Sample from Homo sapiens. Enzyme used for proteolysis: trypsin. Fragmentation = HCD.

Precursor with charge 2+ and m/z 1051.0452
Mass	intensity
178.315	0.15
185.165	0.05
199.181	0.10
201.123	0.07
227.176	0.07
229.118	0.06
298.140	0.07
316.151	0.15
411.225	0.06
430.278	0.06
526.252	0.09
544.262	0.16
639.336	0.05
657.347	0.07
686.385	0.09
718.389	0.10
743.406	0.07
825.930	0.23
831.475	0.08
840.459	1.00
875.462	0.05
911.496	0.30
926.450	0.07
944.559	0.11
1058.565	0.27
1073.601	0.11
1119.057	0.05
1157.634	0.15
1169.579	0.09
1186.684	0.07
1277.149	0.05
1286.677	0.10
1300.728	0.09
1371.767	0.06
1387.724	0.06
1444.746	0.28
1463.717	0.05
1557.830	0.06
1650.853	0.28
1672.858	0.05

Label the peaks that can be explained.
y7 at 686.385, y8 +G at 743.406, y9 +P at 840.459, y10 +A at 911.496, y11 +F at 1058.565, y12 +V at 1157.634, y13 +E at 1286.677, y14 +T at 1387.724, y15 +G at 1444.746, y16 +I at 1557.830, y17 +D at 1672.858, b2 +N[Deamidated]L at 229.118, b3 +S at 316.151, b5 +LD at 544.262, b6 +I at 657.347, b3-H2O at 298.140, b4-H2O at 411.225, b5-H2O at 526.252, b6-H2O at 639.336, b9-H2O at 926.450, a2 at 201.123

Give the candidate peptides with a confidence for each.
N[Deamidated]LSLDIGTEVFAPGPGSGIQK
Reliability: confident, 98%
Alternative assignments: nothing close